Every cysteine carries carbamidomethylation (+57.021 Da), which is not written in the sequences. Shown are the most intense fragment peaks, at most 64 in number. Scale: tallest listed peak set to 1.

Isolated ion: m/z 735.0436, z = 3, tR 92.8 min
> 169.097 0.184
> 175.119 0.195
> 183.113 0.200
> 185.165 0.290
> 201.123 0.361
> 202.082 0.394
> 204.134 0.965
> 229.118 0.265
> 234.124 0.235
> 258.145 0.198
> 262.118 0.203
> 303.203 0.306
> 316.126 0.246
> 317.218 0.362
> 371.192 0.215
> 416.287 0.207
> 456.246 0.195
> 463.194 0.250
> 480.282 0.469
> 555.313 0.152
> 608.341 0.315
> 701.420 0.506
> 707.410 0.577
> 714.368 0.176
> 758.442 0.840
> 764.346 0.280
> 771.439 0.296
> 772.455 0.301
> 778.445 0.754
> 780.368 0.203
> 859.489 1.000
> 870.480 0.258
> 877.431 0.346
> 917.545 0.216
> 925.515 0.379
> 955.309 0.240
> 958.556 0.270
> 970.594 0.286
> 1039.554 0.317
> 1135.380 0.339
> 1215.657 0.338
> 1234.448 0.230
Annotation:
204.134	y2+ +GK
317.218	y3+ +L
480.282	y4+ +Y
608.341	y5+ +Q
707.410	y6+ +V
778.445	y7+ +A
925.515	y8+ +F
1039.554	y9+ +N
202.082	b2+ +NS
316.126	b3+ +N
463.194	b4+ +F
780.368	b7+ +FGL
Possible identities:
* NSNFFGLVDGLNFAVQYLGK, secure, 99%
PTMs: none
Formula: C103H151N25O29
Calculated mass: 2202.1110 Da
Error: -0.9 ppm
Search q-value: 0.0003
Taxon: Escherichia coli

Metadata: Source species: Escherichia coli. Sample conditions: run type: fraction series; strain: K12; material: affinity pull-down eluate from cell lysate; genotype: SPA-tagged yacL; treatment: anti-FLAG pull-down, bait YacL; extract: sulfo-SDA crosslinked tryptic peptides, peptide size exclusion fraction; fraction: SEC fraction 08. Protein digestion was performed with trypsin. MS instrument: Orbitrap Fusion Lumos.